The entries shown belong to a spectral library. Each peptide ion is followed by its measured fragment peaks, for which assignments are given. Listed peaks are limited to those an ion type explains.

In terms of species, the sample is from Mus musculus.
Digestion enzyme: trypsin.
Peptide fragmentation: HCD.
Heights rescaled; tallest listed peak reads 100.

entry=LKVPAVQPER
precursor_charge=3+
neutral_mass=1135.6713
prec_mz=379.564
#m/z, Rel. Int., annotation
101.071, 39, Q immonium
102.055, 6, E immonium
112.087, 6, R-NH3 immonium
158.093, 5, y1-NH3+
175.119, 61, y1+
201.111, 13, y3++
242.187, 10, b2+
256.135, 17, y4-H2O++
268.166, 14, internal VPA
304.162, 9, y2+
325.187, 6, internal VQP
341.255, 9, b3+
384.188, 6, y3-NH3+
396.261, 8, internal KVPA
401.215, 100, y3+
454.230, 6, internal VQPE
492.318, 7, b5-NH3+
509.346, 29, b5+
511.263, 6, y4-H2O+
512.247, 26, y4-NH3+
529.273, 14, y4+
608.414, 11, b6+
628.344, 5, y5+
699.382, 5, y6+
ID confidence: 0.98